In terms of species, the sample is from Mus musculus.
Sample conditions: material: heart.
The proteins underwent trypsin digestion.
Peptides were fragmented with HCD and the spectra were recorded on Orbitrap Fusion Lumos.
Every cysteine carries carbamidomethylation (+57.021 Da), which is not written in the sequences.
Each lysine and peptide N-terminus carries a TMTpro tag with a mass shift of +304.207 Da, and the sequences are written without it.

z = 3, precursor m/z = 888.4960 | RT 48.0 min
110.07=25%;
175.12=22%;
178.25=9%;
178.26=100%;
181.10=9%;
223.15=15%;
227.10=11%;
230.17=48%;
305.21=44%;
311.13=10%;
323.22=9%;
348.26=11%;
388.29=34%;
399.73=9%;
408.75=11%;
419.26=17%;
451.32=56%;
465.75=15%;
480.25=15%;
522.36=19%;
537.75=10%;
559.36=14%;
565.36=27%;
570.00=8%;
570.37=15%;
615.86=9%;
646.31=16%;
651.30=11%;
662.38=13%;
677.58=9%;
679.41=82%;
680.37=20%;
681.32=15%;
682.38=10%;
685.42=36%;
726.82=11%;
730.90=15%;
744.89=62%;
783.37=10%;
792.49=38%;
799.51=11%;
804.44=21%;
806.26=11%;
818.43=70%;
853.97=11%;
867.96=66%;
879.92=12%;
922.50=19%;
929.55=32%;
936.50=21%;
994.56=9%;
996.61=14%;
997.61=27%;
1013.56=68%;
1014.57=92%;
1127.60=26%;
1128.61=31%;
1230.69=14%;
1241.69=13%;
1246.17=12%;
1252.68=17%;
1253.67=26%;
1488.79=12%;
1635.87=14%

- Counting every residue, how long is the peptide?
  14 residues in total.

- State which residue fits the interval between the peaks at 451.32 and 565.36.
  The spacing of 114.04 matches asparagine (N), whose residue mass is 114.04.

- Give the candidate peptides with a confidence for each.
  1. NYKSEEEFVHINNK (very high, 99%)

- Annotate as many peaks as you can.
  y3+ at 679.41, b8++ at 818.43, b9++ at 867.96, b7++ at 744.89, y1+ at 451.32, cleaved tag at 305.21, y4+ at 792.49, y5+ at 929.55, y2+ at 565.36, b3-NH3+ at 997.61, immonium H at 110.07, b10++ at 936.50, b6++ at 680.37, b1+ at 419.26, b3-H2O+ at 996.61, b5+ at 1230.69, b8+ at 1635.87, y3-NH3+ at 662.38, b7+ at 1488.79, b5++ at 615.86

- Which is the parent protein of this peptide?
  Lysine--tRNA ligase (Kars1, Q99MN1), residues 160 to 173.